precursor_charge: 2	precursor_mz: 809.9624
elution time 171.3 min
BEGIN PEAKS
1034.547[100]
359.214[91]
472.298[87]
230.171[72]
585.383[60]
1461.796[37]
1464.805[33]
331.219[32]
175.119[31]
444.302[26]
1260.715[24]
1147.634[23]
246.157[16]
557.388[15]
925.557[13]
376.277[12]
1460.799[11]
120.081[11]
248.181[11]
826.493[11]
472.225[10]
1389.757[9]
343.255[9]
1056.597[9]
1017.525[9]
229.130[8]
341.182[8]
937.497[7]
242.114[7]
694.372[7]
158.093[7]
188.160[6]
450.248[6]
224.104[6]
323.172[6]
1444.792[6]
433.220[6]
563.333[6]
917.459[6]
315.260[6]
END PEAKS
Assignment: [TMT6plex]-ELLPGSVMLGFAR - very high
Monoisotopic mass: 1617.9115 Da; Precursor error: -0.8 ppm; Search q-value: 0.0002; Measured neutral mass: 1617.910 Da; Order taken from the database: G5-S6, G10-F11
Annotated peaks: 120.08 = imm. F, 158.09 = y_1-NH3, 175.12 = y_1, 224.10 = int(PGS-H2O), 229.13 = y_2-NH3, 230.17 = intact tag, 242.11 = int(PGS), 246.16 = y_2, 331.22 = a_1, 341.18 = int(PGSV), 359.21 = b_1, 433.22 = y_4-NH3, 444.30 = a_2, 450.25 = y_4, 472.23 = int(PGSVM), 472.30 = b_2, 557.39 = a_3, 563.33 = y_5, 585.38 = b_3, 694.37 = y_6, 826.49 = b_6, 925.56 = b_7, 937.50 = y_9, 1017.53 = y_10-NH3, 1034.55 = y_10, 1056.60 = b_8, 1147.63 = y_11, 1260.72 = y_12

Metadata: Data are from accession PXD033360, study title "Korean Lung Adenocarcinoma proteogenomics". Species: Homo sapiens. The sample: material: lung tissue; clinical group: never-smoker lung adenocarcinoma without EGFR or ALK alteration; extract: tryptic peptides, high-pH reversed-phase fraction, global proteome; fraction: 21. Digestion of the proteins employed trypsin. Peptides were fragmented with HCD and the spectra were recorded on Q Exactive.